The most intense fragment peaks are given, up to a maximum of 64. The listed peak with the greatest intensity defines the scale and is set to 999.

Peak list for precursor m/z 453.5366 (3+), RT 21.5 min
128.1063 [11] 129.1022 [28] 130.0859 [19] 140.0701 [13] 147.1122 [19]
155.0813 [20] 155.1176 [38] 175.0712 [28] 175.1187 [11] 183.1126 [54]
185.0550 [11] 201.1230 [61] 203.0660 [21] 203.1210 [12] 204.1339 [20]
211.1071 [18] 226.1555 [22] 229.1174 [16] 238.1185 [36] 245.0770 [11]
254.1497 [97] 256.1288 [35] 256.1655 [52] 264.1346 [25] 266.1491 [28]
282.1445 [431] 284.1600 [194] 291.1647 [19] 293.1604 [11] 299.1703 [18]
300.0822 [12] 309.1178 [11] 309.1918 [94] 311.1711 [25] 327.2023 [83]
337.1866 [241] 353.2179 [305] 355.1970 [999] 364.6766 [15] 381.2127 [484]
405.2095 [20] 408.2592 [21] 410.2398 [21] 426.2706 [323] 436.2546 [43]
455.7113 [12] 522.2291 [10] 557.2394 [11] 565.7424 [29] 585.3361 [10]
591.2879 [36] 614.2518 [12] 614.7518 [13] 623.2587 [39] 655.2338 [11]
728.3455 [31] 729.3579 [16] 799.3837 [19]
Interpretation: IDSDEAHWNSGK - 90%
PTMs: none
Formula: C57H83N17O22
Monoisotopic mass: 1357.5899 Da
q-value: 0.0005
From protein: Glutamine synthetase (glnA, Q5ZVS6)
Species: Legionella pneumophila
Observed mass: 1357.588 Da
Stretches of unproven order: D4-E5
Fragment assignments:
129.1022  y1-H2O
130.0859  y1-NH3
147.1122  y1
201.1230  a2
204.1339  y2
211.1071  b2-H2O
229.1174  b2
291.1647  y3
364.6766  y6++
405.2095  y4
455.7113  y8-H2O++
522.2291  y9++
565.7424  y10++
591.2879  y5
614.2518  y11-H2O++
614.7518  y11-NH3++
623.2587  y11++
728.3455  y6
799.3837  y7

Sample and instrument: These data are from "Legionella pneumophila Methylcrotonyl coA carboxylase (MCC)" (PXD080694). The study covers Legionella pneumophila subsp. pneumophila and Legionella pneumophila subsp. pneumophila str. Philadelphia 1. Experimental condition: strain: Philadelphia 1 (ATCC 33152); extract: StrepXT affinity purification, SDS-PAGE gel band. Peptides were generated by digestion with trypsin. Mass spectrometer: Orbitrap Exploris 240.